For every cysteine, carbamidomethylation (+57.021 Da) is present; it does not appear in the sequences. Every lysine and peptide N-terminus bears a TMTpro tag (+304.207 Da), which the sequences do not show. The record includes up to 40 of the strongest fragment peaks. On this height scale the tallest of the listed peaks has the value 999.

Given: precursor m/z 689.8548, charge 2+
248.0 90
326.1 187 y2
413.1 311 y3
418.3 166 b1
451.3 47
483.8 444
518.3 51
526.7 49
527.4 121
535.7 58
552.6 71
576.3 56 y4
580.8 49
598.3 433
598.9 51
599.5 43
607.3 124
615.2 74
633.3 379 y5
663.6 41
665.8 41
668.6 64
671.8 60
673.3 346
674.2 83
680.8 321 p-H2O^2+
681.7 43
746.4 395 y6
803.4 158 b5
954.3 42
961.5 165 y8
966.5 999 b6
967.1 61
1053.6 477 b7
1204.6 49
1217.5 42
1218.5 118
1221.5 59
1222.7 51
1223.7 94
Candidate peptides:
1. ISQLGYSCF - 0.99
PTMs: only the fixed ones
Calculated mass: 1377.6923 Da
Error: +2.0 ppm
Share of listed intensity explained: 55%
Bonds covered: 6 of 8
From protein: Probable ATP-dependent RNA helicase DDX6 (Ddx6, P54823)
Protein's organism: Mus musculus
Measured neutral mass: 1377.695 Da

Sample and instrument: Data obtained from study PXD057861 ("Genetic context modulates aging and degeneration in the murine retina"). Taxonomy: Mus musculus. Sample details: material: retina; mixed conditions: nine mouse strains at 4, 12 and 18 months, both sexes, plus pooled carrier channel. Digestion was done with trypsin. Fragmentation: CID; instrument: Orbitrap Eclipse. The fragment scans are low resolution (about ±0.5 m/z).